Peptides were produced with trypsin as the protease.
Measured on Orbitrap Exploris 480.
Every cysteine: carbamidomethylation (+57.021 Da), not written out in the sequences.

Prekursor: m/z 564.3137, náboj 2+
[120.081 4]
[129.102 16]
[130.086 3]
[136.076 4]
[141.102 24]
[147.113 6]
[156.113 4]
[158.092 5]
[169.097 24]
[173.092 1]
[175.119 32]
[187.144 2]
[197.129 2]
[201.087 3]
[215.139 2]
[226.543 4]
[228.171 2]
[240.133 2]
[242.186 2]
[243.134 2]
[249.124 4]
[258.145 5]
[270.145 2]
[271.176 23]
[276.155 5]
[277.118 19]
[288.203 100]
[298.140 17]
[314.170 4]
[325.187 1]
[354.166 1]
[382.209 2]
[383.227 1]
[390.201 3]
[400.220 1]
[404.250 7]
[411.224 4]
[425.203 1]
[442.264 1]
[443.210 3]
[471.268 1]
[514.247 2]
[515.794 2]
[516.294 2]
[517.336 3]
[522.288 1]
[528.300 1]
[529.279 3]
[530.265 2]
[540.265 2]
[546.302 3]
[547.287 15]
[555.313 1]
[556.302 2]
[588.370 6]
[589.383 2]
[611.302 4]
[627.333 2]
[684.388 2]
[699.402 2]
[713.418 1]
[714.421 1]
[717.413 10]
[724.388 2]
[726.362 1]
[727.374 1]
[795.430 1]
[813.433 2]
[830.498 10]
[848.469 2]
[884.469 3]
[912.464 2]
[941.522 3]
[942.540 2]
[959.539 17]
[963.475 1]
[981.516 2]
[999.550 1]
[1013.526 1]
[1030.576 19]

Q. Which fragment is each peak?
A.
147.113: y1
276.155: y2
404.250: y3
517.336: y4
588.370: y5
717.413: y6
830.498: y7
959.539: y8
1030.576: y9
515.794: y9++
169.097: b2
298.140: b3
411.224: b4
540.265: b5
611.302: b6
724.388: b7
981.516: b9
129.102: y1-H2O
130.086: y1-NH3
258.145: y2-H2O
699.402: y6-H2O
941.522: y8-H2O
471.268: y8-H2O++
141.102: a2
270.145: a3
383.227: a4
555.313: prec-H2O++
314.170: int AEL
442.264: int EALK
443.210: int AELE
516.294: y9++ M+1

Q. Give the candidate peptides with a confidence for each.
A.
1. PAELEALKEK - 90%